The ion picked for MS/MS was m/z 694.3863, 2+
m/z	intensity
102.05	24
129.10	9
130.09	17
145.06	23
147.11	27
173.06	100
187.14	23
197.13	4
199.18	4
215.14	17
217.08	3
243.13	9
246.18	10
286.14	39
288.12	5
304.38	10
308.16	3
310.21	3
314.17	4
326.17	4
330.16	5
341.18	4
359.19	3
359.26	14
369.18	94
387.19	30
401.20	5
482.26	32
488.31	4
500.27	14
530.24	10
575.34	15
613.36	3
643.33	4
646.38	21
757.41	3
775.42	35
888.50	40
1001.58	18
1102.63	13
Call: (+43.01)-ELTLLEASELVK
Probability: 90%
Alternative assignments: none
Mods: carbamylation on the N-terminus | Formula: C61H106N14O22 | Error: -1.8 ppm | Share of listed intensity explained: 94% | Neutral mass: 1386.758 Da | Order not shown by the fragments: none
What each peak is:
- y1, 147.11
- y2, 246.18
- y3, 359.26
- y4, 488.31
- y5, 575.34
- y6, 646.38
- y7, 775.42
- y8, 888.50
- y9, 1001.58
- y10, 1102.63
- b1, 173.06
- b2, 286.14
- b3, 387.19
- b4, 500.27
- b5, 613.36
- y1-H2O, 129.10
- y1-NH3, 130.09
- y7-H2O, 757.41
- b3-H2O, 369.18
- b4-H2O, 482.26
- a1, 145.06
- a3, 359.19
- LT-CO internal, 187.14
- LT-H2O internal, 197.13
- LT internal, 215.14
- SE internal, 217.08
- LE internal, 243.13
- EAS internal, 288.12
- LEA internal, 314.17
- SEL internal, 330.16
- LEAS internal, 401.20
- Imm-E, 102.05

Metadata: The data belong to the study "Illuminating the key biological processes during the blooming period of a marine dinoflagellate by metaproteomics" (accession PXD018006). In terms of species, the sample is from Prorocentrum donghaiense. Sample details: material: cells (field phytoplankton); setting: coastal sea, dinoflagellate bloom area; extract: tryptic peptides, high-pH reversed-phase fraction. enzyme=trypsin. Acquisition details: instrument Q Exactive HF, fragmentation HCD.